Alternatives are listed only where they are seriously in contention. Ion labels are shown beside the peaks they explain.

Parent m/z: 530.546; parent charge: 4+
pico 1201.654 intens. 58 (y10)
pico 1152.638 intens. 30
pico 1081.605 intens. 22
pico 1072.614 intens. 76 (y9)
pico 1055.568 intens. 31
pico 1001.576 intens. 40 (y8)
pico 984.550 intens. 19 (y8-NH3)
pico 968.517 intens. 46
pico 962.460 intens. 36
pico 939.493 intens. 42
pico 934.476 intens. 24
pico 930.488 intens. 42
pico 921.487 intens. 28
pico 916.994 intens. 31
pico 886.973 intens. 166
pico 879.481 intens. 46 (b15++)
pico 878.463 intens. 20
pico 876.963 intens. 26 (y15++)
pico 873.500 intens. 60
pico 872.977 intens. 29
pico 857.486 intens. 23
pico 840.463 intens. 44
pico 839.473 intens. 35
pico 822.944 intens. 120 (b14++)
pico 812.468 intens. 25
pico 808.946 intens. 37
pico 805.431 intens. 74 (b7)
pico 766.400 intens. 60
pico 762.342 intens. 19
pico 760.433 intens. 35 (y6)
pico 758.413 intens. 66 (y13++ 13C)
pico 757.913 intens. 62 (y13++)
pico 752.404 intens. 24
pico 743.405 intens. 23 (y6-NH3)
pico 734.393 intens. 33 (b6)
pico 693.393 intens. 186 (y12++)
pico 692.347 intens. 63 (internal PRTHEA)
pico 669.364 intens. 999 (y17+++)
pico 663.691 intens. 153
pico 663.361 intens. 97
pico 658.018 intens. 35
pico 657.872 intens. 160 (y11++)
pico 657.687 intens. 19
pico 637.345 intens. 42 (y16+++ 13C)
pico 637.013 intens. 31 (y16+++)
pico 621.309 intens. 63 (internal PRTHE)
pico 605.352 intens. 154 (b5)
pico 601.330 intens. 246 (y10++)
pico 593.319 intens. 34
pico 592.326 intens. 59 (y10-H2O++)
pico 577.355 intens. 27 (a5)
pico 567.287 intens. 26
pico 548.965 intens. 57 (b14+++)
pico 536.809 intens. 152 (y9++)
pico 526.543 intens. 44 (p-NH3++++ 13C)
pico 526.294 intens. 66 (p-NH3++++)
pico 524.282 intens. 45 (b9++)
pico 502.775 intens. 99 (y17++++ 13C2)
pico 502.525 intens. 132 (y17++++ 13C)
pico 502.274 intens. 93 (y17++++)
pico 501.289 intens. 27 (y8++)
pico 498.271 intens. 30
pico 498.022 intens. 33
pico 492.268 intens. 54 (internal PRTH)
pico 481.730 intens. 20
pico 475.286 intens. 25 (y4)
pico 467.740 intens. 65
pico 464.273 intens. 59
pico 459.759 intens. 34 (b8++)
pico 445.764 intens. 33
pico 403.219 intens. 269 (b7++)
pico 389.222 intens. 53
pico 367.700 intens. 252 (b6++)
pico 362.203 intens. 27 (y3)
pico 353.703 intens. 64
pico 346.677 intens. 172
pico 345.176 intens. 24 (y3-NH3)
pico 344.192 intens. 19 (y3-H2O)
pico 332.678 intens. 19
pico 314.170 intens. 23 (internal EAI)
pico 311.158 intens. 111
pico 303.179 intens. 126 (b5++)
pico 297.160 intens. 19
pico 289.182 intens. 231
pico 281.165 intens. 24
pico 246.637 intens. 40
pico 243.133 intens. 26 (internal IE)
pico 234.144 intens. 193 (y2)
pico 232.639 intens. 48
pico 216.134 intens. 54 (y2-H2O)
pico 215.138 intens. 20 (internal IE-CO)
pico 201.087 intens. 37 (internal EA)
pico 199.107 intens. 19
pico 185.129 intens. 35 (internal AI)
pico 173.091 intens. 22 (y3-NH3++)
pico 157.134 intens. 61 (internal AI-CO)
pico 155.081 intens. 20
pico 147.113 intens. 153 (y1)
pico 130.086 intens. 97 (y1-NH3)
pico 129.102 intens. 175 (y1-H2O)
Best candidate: IPRTHEAIEAQIREIQSK
Confidence: 99%
Modified residues: none; Chemical formula: C91H155N29O29; Monoisotopic mass: 2118.1546 Da; Observed mass: 2118.155 Da

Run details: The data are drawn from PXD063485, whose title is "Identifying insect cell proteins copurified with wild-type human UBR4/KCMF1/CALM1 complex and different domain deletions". Organism: Trichoplusia ni. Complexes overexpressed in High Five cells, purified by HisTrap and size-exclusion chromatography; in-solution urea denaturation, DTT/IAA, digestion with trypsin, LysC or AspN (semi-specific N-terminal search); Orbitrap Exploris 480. Recorded for this sample: strain: High Five cells; material: purified recombinant human UBR4/KCMF1/CALM1 complex with copurified insect proteins; extract: HisTrap affinity and size-exclusion purification. The protease used was trypsin. Spectra were acquired by HCD fragmentation; the instrument was Orbitrap Exploris 480.